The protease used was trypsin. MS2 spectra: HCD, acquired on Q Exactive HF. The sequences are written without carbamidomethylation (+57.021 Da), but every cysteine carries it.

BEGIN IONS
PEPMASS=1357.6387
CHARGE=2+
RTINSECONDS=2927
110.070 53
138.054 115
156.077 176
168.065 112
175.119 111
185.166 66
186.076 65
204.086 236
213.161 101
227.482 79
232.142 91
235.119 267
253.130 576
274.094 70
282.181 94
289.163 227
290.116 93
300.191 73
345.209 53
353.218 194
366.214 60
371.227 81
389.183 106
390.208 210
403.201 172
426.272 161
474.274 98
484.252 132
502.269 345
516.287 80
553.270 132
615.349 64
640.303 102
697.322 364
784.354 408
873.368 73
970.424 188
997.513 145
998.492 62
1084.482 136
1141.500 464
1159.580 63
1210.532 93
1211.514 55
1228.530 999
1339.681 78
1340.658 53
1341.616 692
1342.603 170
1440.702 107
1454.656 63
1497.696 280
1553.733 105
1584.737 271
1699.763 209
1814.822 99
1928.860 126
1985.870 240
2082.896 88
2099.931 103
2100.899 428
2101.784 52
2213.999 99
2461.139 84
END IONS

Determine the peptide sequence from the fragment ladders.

The neutral mass is 2713.263 Da for the 2+ precursor at m/z 1357.6387.

For the y series, read from the C-terminus and start from water plus a proton (19.018):
y1 175.119: +156.101 = R
y2 232.142: +57.023 = G
y3 289.163: +57.021 = G
y4 390.208: +101.045 = T
y5 553.270: +163.062 = Y
y6 640.303: +87.033 = S
y7 697.322: +57.019 = G
y8 784.354: +87.032 = S
y9 970.424: +186.070 = W
y10 1084.482: +114.058 = N
y11 1141.500: +57.018 = G
y12 1228.530: +87.030 = S
y13 1341.616: +113.086 = L/I
y14 1440.702: +99.086 = V
y16 1584.737: +144.035 = a gap, perhaps G + S
y17 1699.763: +115.026 = D
y? 1985.870: +286.107 = an unassigned stretch
y? 2099.931: +114.061 = N
Between the last y ion and the whole peptide (MH+): 614.34 = an unassigned stretch

From a start of one proton (1.007), the b ions read from the N-terminal end:
b2 213.161: +212.154 = a gap, perhaps L/I + V
b3 300.191: +87.030 = S
b4 371.227: +71.036 = A
b5 502.269: +131.042 = M
b6 615.349: +113.080 = L/I

Combined: [gap 212.154]SAMLN[gap 286.107]D[gap 144.035]VLSGNWSGSYTGGR. These steps give only the mass of each gap. Leu and Ile weigh the same, so both are written L.

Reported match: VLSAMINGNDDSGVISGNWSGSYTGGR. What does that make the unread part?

Gap 212.154 -> VL (212.152)
Gap 286.107 -> GND (286.091)
Gap 144.035 -> SG (144.053)
Calculated mass 2713.240 Da; observed 2713.263 Da.

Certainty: 90%
Matched peaks: 175.12 [y1], 232.14 [y2], 289.16 [y3], 390.21 [y4], 553.27 [y5], 640.30 [y6], 697.32 [y7], 784.35 [y8], 970.42 [y9], 1084.48 [y10], 1141.50 [y11], 1228.53 [y12], 1341.62 [y13], 1440.70 [y14], 1497.70 [y15], 1584.74 [y16], 1699.76 [y17], 1814.82 [y18], 1928.86 [y19], 1985.87 [y20], 2099.93 [y21], 213.16 [b2], 300.19 [b3], 371.23 [b4], 502.27 [b5], 615.35 [b6], 1210.53 [y12-H2O], 1211.51 [y12-NH3], 2082.90 [y21-NH3], 282.18 [b3-H2O], 353.22 [b4-H2O], 484.25 [b5-H2O], 185.17 [a2], 474.27 [a5], 290.12 [int(SAM)], 403.20 [int(LSAM)]